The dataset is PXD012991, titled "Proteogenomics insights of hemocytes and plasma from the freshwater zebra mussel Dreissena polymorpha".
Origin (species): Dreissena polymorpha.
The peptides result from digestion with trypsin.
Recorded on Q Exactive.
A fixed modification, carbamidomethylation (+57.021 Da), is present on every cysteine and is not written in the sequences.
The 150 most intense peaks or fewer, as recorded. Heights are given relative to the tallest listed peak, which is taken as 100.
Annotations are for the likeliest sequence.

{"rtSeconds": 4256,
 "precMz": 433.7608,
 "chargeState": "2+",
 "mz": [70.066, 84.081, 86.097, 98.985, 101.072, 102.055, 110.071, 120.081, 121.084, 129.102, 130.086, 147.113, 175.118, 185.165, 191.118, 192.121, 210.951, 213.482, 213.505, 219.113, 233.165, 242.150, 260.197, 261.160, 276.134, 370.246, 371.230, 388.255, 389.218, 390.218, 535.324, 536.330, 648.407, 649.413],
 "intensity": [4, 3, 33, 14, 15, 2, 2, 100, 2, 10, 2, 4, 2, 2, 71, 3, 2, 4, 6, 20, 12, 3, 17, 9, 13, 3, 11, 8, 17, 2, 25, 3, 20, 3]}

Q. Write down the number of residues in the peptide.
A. Number of residues: 7.

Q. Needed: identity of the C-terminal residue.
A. K = lysine.

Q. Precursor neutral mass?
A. Take the m/z, subtract 1.00728, multiply what remains by 2, and you get 865.507 Da.

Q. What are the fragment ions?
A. 120.081 -> immonium F; 191.118 -> a2; 86.097 -> immonium L/I; 535.324 -> y4; 648.407 -> y5; 219.113 -> b2; 389.218 -> int(LFQ); 260.197 -> y2; 101.072 -> immonium Q; 276.134 -> int(FQ); 233.165 -> int(FL-CO); 371.230 -> y3-NH3; 129.102 -> y1-H2O; 261.160 -> int(FL); 388.255 -> y3; 147.113 -> y1; 370.246 -> y3-H2O; 192.121 -> a2 isotope; 649.413 -> y5 isotope; 84.081 -> immonium K-NH3; 536.330 -> y4 isotope; 242.150 -> int(QL); 121.084 -> immonium F isotope; 390.218 -> int(LFQ) isotope; 130.086 -> y1-NH3

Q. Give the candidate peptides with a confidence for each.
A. AFLFQLK
Confidence: near certain, 99%